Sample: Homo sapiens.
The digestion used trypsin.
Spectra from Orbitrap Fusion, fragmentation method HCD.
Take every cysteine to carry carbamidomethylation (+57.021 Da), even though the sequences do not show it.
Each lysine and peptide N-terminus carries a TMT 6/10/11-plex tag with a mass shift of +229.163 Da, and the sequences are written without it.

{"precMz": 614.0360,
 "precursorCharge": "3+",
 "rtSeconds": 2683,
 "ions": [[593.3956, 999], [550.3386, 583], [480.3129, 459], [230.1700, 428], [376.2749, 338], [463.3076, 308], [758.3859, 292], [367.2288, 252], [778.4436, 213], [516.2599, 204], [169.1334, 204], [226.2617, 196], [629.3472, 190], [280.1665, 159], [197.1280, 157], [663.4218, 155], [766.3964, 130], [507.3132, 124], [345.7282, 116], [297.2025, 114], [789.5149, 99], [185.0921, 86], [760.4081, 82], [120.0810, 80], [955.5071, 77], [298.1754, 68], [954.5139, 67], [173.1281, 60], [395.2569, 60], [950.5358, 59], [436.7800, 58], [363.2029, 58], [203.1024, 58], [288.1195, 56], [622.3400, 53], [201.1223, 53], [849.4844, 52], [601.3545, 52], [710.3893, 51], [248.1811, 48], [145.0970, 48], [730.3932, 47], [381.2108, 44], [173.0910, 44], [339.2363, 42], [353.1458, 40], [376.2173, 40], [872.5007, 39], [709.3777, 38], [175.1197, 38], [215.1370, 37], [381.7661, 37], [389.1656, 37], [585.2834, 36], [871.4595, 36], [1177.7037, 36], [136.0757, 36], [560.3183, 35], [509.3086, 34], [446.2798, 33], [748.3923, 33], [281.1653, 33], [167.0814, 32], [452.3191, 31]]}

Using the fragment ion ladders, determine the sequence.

With m/z 614.0360 and charge 3+, the precursor has a neutral mass of 1839.086 Da.

y-ion ladder, read starting at the C-terminus, from H2O plus a proton (19.018):
y1 376.2749: +357.2571 = K(+229.16)
y2 463.3076: +87.0327 = S
y3 550.3386: +87.0310 = S
y4 663.4218: +113.0832 = L/I
y5 778.4436: +115.0218 = D
y6 849.4844: +71.0408 = A
y7 950.5358: +101.0514 = T
The last y ion falls 889.56 short of MH+, which corresponds to unidentified residues

b series, reading in from the N-terminus, initial value a proton (1.007):
b1 367.2288: +366.2215 = H with the terminal +229.16
b2 480.3129: +113.0841 = L/I
b3 593.3956: +113.0827 = L/I
b5 789.5149: +196.1193 = a gap, perhaps P + V

From b 789.5149, y 950.5358 and the neutral mass: 101.05 = T

Result: HLL<196.1193>TTADLSSK, incomplete where a mass is shown. Any L could be I.

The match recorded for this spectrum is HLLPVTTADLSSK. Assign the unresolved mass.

Gap 196.1193 -> PV (196.121)
Calculated mass 1839.087 Da; observed 1839.086 Da.

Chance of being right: 0.99
Peak assignments: 376.27 y1 +K, 463.31 y2 +S, 550.34 y3 +S, 663.42 y4 +L, 778.44 y5 +D, 849.48 y6 +A, 950.54 y7 +T, 367.23 b1 +H, 480.31 b2 +L, 593.40 b3 +L, 297.20 b3(2+), 345.73 b4(2+) +P, 789.51 b5 +V, 395.26 b5(2+), 446.28 y2-NH3, 381.21 y5-NH3(2+), 436.78 b6-H2O(2+), 339.24 a1, 452.32 a2, 145.10 int. TA-CO, 169.13 int. PV-CO, 173.09 int. TA, 173.13 int. VT-CO, 185.09 int. TT-H2O, 197.13 int. PV, 201.12 int. VT, 203.10 int. TT, 280.17 int. PVT-H2O, 288.12 int. TAD, 298.18 int. PVT, 389.17 int. TTAD, 585.28 int. PVTTAD, 230.17 tag ion